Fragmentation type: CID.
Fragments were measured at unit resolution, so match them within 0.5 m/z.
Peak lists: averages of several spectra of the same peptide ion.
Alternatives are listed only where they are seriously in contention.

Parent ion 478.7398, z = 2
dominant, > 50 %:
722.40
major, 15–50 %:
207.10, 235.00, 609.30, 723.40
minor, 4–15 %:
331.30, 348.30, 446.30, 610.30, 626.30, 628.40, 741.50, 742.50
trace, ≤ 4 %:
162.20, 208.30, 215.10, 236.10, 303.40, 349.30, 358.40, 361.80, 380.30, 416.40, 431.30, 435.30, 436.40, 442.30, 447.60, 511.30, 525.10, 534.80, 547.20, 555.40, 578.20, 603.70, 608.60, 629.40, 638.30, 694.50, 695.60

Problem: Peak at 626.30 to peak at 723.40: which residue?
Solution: Gap of 97.10 observed, consistent with residue mass 97.05 for proline (P).

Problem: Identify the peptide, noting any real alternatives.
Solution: SFLYDPSK
Confidence: confident, 99%

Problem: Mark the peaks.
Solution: y6 (722.40), y5 (609.30), a2 (207.10), b2 (235.00), b6 (723.40), b3 (348.30), y4 (446.30), y5+i (610.30), y3 (331.30), b5 (626.30), y7²⁺ (435.30), y6²⁺ (361.80), b4 (511.30)

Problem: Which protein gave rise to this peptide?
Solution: Protein urg3 (urg3, Q9US42), residues 33 to 40.

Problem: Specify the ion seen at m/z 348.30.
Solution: m/z 348.30 is labelled b3, which refers to the first 3 residues (SFL), charge 1+.